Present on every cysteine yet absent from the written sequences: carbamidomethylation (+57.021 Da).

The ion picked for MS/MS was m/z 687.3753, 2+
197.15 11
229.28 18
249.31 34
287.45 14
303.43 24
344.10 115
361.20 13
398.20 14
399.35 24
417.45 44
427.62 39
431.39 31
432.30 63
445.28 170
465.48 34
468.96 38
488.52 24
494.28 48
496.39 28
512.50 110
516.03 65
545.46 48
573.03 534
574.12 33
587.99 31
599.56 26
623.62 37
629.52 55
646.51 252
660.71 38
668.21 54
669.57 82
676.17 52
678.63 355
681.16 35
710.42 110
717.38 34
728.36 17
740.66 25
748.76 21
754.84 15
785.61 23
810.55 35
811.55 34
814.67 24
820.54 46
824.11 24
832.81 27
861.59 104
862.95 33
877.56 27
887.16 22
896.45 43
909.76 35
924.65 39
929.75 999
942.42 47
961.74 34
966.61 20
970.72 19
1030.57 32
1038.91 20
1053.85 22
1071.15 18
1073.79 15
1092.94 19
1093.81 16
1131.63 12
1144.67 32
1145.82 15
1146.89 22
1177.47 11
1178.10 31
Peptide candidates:
  [Delta:H(2)C(2)]-LGFTPSVTIEQR | 0.85
  anything else | 0.15
Modified residues: an acetaldehyde adduct on the N-terminus
Monoisotopic mass: 1372.7351 Da
Error: +0.7 ppm
Intensity explained: 50%
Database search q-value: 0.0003
Species: Homo sapiens
Assigned peaks: 303.43 y2, 344.10 b3, 417.45 a4, 432.30 y3, 445.28 b4, 465.48 y8(2+), 516.03 y9(2+), 545.46 y4, 646.51 y5, 678.63 parent-H2O(2+), 710.42 b7-H2O, 814.67 y7-H2O, 924.65 b9-H2O, 929.75 y8, 1030.57 y9

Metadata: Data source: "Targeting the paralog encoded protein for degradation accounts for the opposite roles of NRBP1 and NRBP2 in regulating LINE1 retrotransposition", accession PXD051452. This sample is of Homo sapiens origin. Peptides were produced with trypsin as the protease. Fragment m/z values are accurate only to about 0.5.